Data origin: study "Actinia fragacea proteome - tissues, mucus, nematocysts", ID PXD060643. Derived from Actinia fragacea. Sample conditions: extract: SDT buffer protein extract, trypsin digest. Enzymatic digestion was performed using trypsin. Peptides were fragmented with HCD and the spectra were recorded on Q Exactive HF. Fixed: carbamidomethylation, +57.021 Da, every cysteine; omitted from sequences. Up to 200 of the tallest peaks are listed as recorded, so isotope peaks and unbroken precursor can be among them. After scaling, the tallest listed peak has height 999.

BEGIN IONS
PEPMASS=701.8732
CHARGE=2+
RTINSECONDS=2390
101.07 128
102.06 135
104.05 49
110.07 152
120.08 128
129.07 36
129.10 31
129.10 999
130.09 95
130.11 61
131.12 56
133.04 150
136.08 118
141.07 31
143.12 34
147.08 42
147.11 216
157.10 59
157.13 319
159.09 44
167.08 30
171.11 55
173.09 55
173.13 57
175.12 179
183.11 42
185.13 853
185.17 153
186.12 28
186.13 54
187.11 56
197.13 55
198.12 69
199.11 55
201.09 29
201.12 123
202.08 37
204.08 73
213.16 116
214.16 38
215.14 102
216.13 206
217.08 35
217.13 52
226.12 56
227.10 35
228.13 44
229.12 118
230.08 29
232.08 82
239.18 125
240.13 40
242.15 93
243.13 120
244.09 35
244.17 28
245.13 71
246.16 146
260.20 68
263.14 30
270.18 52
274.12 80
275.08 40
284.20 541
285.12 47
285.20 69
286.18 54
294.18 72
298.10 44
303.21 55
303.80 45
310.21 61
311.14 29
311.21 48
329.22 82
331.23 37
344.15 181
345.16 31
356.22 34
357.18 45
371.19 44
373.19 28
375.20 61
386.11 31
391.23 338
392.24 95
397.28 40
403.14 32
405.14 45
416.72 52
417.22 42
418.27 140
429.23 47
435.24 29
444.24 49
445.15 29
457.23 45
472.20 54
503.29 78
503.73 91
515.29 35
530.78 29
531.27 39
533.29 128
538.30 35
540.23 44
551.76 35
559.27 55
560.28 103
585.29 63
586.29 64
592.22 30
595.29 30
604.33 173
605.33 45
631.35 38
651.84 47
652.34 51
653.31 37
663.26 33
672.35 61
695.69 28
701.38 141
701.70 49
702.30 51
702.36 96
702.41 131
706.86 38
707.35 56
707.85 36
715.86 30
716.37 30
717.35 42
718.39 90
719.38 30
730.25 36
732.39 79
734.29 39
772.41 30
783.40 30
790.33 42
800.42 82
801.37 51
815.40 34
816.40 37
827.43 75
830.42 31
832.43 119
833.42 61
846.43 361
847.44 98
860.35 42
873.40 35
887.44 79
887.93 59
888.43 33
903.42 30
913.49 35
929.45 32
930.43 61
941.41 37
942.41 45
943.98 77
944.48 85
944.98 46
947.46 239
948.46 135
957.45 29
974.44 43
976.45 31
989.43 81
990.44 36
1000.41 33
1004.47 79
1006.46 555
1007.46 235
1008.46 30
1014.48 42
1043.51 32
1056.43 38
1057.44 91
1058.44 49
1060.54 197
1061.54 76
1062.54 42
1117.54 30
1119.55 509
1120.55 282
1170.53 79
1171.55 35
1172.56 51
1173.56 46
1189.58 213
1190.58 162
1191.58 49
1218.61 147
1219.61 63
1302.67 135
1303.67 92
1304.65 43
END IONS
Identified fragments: 101.07 = immonium Q, 129.10 = y1-H2O, 130.09 = y1-NH3, 130.11 = y1-H2O iso1, 133.04 = immonium C(cam), 147.11 = y1, 157.13 = a2, 185.13 = b2, 186.13 = b2 iso1, 260.20 = y2, 284.20 = b3, 285.20 = b3 iso1, 331.23 = y3, 373.19 = internal-VLC, 397.28 = b4, 403.14 = internal-CNQ, 418.27 = y4, 503.73 = y9^2, 533.29 = y5, 551.76 = y10-NH3^2, 560.28 = y10^2, 604.33 = y6, 605.33 = y6 iso1, 732.39 = y7, 846.43 = y8, 847.44 = y8 iso1, 989.43 = y9-NH3, 990.44 = y9-NH3 iso1, 1006.46 = y9, 1007.46 = y9 iso1, 1008.46 = y9 iso2, 1119.55 = y10, 1120.55 = y10 iso1, 1218.61 = y11, 1219.61 = y11 iso1
Interpretation: ALVLCNQADSALK, probability 0.99
Elemental formula: C59H103N17O20S; Monoisotopic mass: 1401.7286 Da; Error: +2.3 ppm; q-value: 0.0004